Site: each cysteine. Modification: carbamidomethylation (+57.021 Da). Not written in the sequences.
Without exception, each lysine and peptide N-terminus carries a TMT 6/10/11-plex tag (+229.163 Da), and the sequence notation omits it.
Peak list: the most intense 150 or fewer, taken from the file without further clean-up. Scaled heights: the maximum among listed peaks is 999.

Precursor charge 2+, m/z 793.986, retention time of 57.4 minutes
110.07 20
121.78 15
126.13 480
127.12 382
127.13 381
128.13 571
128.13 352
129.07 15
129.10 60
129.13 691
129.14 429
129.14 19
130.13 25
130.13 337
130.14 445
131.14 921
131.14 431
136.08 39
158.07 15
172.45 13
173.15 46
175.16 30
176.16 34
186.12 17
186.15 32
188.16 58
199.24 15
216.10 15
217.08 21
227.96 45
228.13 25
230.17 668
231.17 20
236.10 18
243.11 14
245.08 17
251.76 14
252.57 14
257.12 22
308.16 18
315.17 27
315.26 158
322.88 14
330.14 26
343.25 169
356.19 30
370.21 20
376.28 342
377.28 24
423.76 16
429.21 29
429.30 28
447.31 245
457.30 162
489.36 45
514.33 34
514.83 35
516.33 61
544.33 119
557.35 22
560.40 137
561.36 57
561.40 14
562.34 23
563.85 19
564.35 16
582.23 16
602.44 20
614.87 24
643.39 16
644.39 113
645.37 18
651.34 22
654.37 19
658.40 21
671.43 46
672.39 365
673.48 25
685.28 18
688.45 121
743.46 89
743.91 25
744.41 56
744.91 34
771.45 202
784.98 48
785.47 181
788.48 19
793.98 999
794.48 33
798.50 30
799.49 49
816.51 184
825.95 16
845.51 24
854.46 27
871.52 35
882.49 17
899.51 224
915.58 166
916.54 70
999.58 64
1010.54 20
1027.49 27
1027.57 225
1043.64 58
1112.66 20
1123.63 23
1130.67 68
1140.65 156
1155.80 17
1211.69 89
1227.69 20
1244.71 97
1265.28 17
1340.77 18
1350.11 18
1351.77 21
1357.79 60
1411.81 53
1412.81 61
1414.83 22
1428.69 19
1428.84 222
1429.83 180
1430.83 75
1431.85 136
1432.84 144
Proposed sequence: LNSQVQQLAK, firm
Modifications: only the fixed ones
Formula: C64[13C]8H125N17[15N]2O20
Theoretical neutral mass: 1585.9557 Da
Explained intensity: 83%
Bond coverage: 9 of 9
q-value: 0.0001
Protein: glutamine--fructose-6-phosphate transaminase (isomerizing) (Gfat2, Q9VAW3)
Species: Drosophila melanogaster
Neutral mass: 1585.957 Da
Residues the ladder does not order: none
Explained peaks:
376.28 → y1
447.31 → y2
560.40 → y3
688.45 → y4
816.51 → y5
915.58 → y6
1043.64 → y7
1130.67 → y8
1244.71 → y9
343.25 → b1
457.30 → b2
544.33 → b3
672.39 → b4
771.45 → b5
899.51 → b6
1027.57 → b7
1140.65 → b8
1211.69 → b9
671.43 → y4-NH3
799.49 → y5-NH3
1112.66 → y8-H2O
1227.69 → y9-NH3
654.37 → b4-H2O
882.49 → b6-NH3
1010.54 → b7-NH3
1123.63 → b8-NH3
315.26 → a1
429.30 → a2
516.33 → a3
644.39 → a4
743.46 → a5
871.52 → a6
999.58 → a7
784.98 → precursor-H2O²⁺
785.47 → precursor-NH3²⁺
793.98 → precursor²⁺
216.10 → internal SQ
228.13 → internal QV
257.12 → internal QQ
315.17 → internal SQV
330.14 → internal NSQ
356.19 → internal QVQ
370.21 → internal QQL
429.21 → internal NSQV
230.17 → cleaved tag
126.13 → tag reporter
127.12 → tag reporter
127.13 → tag reporter
128.13 → tag reporter
128.13 → tag reporter
129.13 → tag reporter
129.14 → tag reporter
129.14 → tag reporter
130.13 → tag reporter
130.13 → tag reporter
130.14 → tag reporter
131.14 → tag reporter
131.14 → tag reporter
231.17 → cleaved tag iso1
377.28 → y1 iso1
561.40 → y3 iso1
794.48 → precursor²⁺ iso1

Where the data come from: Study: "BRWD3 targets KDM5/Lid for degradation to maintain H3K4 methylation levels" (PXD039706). The sample analysed here came from Drosophila melanogaster. Proteolysis was carried out with trypsin. MS instrument: Orbitrap Fusion | fragmentation: HCD.